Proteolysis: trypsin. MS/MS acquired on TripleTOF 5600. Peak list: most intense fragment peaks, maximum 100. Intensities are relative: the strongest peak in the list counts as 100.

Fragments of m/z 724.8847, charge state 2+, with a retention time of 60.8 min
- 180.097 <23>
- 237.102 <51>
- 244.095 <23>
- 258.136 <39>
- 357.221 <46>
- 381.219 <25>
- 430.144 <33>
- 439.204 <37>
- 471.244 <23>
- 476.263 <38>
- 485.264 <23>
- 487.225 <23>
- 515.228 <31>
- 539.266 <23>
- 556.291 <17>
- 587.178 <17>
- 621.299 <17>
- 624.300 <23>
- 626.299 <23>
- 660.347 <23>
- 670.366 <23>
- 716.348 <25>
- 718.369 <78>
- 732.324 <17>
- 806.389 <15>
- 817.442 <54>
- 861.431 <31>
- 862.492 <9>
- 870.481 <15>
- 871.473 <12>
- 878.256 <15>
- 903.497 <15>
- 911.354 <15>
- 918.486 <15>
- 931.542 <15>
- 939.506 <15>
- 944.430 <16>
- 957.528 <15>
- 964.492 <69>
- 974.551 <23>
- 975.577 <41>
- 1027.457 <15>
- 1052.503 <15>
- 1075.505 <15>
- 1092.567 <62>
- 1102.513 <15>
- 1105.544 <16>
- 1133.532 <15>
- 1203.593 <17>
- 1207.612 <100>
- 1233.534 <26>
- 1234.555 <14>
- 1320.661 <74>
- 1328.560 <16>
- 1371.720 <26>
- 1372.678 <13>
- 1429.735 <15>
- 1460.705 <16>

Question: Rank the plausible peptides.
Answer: KLDQFVLETEAR
Match confidence: 0.90

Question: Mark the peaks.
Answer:
718.37: y6
817.44: y7
964.49: y8
1092.57: y9
1207.61: y10
1320.66: y11
485.26: b4